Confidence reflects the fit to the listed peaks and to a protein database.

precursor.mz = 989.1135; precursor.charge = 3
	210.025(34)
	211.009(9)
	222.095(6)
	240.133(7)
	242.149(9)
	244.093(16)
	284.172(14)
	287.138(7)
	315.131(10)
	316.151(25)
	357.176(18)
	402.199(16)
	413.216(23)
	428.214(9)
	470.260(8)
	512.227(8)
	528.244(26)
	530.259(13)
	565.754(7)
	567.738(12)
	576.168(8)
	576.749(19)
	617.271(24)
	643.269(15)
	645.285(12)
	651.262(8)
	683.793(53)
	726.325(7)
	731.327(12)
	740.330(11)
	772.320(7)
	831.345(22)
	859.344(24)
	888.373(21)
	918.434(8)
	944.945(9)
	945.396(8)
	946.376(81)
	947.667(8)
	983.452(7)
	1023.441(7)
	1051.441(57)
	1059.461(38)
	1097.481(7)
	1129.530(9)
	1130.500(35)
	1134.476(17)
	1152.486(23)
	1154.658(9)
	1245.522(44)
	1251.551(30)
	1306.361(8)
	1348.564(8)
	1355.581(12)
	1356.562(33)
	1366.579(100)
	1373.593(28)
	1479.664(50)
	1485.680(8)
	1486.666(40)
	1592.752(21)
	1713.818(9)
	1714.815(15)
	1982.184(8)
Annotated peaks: y2 +KH at 284.172, y3 +E at 413.216, y4 +N(deam) at 528.244, y5 +D at 643.269, y6 +E at 772.320, y7 +S at 859.344, y8 +S at 946.376, y9 +L at 1059.461, y10 +A at 1130.500, y10++ at 565.754, y11 +D at 1245.522, y12 +Q at 1373.593, y13 +L at 1486.666, b4 at 402.199, b6 +GA at 530.259, b7 +D at 645.285, b9 +AD at 831.345, b10 +G at 888.373, b11 +Y at 1051.441, b12 +T at 1152.486, b12++ at 576.749, b13 +V at 1251.551, b14 +D at 1366.579, b14++ at 683.793, b15 +I at 1479.664, b15++ at 740.330, b16 +L at 1592.752, y12-H2O at 1355.581, y12-NH3 at 1356.562, b12-H2O at 1134.476, b12-H2O++ at 567.738, b13-H2O++ at 617.271, b14-H2O at 1348.564, b15-H2O++ at 731.327, a11 at 1023.441, int(LQ) at 242.149, int(QD) at 244.093, int(QDA) at 315.131, int(TVD) at 316.151, int(LQD) at 357.176, int(LQDA) at 428.214, int(DILQ) at 470.260
Proposed peptide: KASDGADADGYTVDILQDALSSEDN(deam)EKH
Confidence: 95%
Mods: deamidation on N25; Molecular formula: C122H189N33O53; Theoretical neutral mass: 2964.3108 Da; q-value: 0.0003; Protein match: Uncharacterized protein (ECC02_003637, A0A7J6YBB4); Measured neutral mass: 2964.319 Da; Residues whose order the peaks leave open: K1-D4, G5-A6, A8-D9, K27-H28

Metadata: The study covers Leishmania tarentolae and Trypanosoma cruzi cruzi. Proteins precipitated in cold ammonium acetate/methanol, digested with trypsin, analysed by nanoLC-MS/MS on a Q Exactive Plus with EASY-nanoLC 1000, label-free. The proteins underwent trypsin digestion.